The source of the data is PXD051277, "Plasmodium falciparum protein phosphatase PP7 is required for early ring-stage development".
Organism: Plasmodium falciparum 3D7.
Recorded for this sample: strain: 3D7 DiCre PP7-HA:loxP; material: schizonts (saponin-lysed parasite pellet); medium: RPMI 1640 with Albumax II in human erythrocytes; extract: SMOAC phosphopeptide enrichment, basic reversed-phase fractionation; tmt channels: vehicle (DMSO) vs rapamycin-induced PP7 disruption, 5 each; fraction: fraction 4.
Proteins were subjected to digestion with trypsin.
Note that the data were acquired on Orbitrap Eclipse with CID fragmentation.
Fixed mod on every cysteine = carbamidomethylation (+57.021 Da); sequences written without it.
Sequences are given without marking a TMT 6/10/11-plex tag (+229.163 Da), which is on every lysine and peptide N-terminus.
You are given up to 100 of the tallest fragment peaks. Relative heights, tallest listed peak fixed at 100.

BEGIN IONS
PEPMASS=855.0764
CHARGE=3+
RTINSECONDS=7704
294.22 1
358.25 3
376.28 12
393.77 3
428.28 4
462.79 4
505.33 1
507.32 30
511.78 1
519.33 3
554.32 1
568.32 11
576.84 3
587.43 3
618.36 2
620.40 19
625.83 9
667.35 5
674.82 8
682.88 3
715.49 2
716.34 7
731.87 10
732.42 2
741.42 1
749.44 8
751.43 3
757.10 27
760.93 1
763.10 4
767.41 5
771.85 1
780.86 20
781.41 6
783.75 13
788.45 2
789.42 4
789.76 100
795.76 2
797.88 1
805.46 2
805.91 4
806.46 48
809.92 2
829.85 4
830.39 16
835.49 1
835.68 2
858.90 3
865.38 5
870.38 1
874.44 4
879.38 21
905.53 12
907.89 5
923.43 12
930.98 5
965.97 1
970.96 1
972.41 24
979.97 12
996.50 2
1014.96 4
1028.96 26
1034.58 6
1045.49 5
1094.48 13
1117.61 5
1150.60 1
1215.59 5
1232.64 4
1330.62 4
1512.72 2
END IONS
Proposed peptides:
1. KQAS[+79.9663]S[+79.9663]IDT[+79.9663]EVGEIMK 0.99
Modifications: phosphorylation on S4, phosphorylation on S5 and phosphorylation on T8 | Molecular formula: C92[13C]12H181N21[15N]3O41P3S | Calculated mass: 2562.2063 Da | Precursor mass error: +0.4 ppm | Intensity explained: 61% | Backbone bonds with an ion: 12 of 14 | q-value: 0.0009 | From protein: Chorein N-terminal domain-containing protein (PF3D7_0522400, C0H4F8) | Residues: 5059-5073 | Protein's organism: Plasmodium falciparum
Assigned peaks: 806.46 y5+; 507.32 y2+; 1028.96 b13++; 972.41 b12++; 879.38 b10++; 780.86 b9-H3PO4++; 620.40 y3+; 830.39 b10-H3PO4++; 1094.48 b14++; 905.53 y6+; 979.97 b13-H3PO4++; 376.28 y1+; 923.43 b12-H3PO4++; 568.32 b6-H3PO4++; 625.83 b7-H3PO4++; 674.82 b7++; 749.44 y4+; 716.34 b8-H3PO4++; 1034.58 y7+; 907.89 b11++; 1045.49 b14-H3PO4++; 1215.59 y8+; 1117.61 y8-H3PO4+; 1330.62 y9+; 428.28 b4-H3PO4++; 829.85 b9++; 1232.64 y9-H3PO4+; 858.90 b11-H3PO4++; 587.43 b1+; 393.77 b3++; 358.25 b2++; 732.42 y4-NH3+; 715.49 b2+; 1512.72 y11-H3PO4+; 788.45 y5-H2O+; 870.38 b10-H2O++; 294.22 b1++; 511.78 b5-H3PO4++